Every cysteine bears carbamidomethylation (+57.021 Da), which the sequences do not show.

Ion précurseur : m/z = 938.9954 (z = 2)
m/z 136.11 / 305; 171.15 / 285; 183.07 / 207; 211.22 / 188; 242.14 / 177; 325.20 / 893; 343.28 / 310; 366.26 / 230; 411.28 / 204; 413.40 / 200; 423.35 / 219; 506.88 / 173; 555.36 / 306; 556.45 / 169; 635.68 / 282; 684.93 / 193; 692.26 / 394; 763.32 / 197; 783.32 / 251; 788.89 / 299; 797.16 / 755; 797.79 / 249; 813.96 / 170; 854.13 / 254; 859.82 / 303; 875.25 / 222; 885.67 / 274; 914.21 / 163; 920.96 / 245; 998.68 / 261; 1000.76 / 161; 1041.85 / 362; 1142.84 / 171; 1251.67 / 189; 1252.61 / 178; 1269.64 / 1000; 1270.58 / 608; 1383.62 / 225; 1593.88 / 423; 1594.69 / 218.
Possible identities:
* VAIPLNPGECTGLPDPVK [90%]
Mods: only the fixed ones
Chemical formula: C83H137N21O26S
Precursor error: -0.1 ppm
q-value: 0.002
Species: Danio rerio
Order not shown by the fragments: V1-A2, P4-L5, P7-L13, P14-D15, P16-K18
Marked peaks: 1269.64 y12+; 325.20 y3-H2O+; 1270.58 y12+ isotope; 1593.88 y15+; 692.26 y13++; 343.28 y3+; 555.36 y5+; 171.15 b2+; 635.68 y12++; 854.13 y16++; 797.79 y15++; 1383.62 y13+; 1594.69 y15+ isotope; 1251.67 y12-H2O+

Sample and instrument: The sample material stems from Danio rerio. Sample conditions: material: extracellular vesicles. Enzymatic digestion was performed using trypsin. The fragmentation method was HCD, and the measurements were made on LTQ Orbitrap. MS2 resolution: low (0.5 m/z tolerance).